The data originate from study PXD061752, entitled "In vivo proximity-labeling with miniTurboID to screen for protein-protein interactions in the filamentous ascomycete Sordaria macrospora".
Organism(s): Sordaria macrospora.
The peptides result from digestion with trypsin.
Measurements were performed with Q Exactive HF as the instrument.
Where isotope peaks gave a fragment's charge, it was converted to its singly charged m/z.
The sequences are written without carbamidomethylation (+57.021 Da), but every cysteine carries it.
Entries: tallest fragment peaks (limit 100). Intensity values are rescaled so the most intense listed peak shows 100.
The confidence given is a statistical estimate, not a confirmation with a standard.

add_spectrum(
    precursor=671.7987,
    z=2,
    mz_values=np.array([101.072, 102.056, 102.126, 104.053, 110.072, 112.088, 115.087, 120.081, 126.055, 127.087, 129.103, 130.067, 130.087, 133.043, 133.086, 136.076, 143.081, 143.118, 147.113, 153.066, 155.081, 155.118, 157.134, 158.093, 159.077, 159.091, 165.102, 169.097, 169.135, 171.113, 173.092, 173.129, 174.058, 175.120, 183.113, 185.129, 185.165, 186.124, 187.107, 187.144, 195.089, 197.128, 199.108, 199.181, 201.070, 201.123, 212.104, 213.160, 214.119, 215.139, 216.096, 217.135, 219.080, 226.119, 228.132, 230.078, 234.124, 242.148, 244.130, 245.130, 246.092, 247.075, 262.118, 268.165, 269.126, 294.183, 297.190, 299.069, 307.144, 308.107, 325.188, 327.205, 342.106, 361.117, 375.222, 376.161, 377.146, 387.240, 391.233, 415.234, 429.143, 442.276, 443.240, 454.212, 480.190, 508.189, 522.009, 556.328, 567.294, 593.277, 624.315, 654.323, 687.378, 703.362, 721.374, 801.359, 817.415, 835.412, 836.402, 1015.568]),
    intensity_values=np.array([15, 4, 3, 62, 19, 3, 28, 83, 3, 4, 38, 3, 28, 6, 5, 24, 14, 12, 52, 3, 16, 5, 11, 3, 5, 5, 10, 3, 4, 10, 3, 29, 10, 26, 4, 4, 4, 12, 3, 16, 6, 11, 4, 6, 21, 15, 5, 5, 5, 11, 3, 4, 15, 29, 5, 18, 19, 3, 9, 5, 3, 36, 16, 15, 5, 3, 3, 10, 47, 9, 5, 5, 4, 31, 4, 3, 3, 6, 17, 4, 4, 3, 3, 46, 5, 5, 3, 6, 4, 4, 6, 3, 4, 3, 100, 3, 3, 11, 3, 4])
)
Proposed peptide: MDNFNPGIFCK
Match probability: 0.99
Mods: only the fixed ones | Monoisotopic mass: 1341.5846 Da | Intensity explained: 57% | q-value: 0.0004 | From protein: NmrA-like domain-containing protein (SMACR_05656, A0A8S8ZG92) | Residues: 170-180 | Organism: Sordaria macrospora | Measured neutral mass: 1341.583 Da
Peak labels:
104.053 Imm-M
120.081 Imm-F
127.087 int(PG-CO)
129.103 y1-H2O
130.087 y1-NH3
133.043 Imm-C(cam)
143.118 int(GI-CO)
147.113 y1
155.081 int(PG)
171.113 int(GI)
212.104 int(NP)
219.080 a2
230.078 int(DN)
234.124 int(NF-CO)
247.075 b2
262.118 int(NF)
268.165 int(PGI)
269.126 int(NPG)
307.144 y2
308.107 int(FC)
361.117 b3
376.161 int(NFN)
377.146 int(DNF)
415.234 int(PGIF)
454.212 y3
480.190 a4
508.189 b4
567.294 y4
624.315 y5
721.374 y6
835.412 y7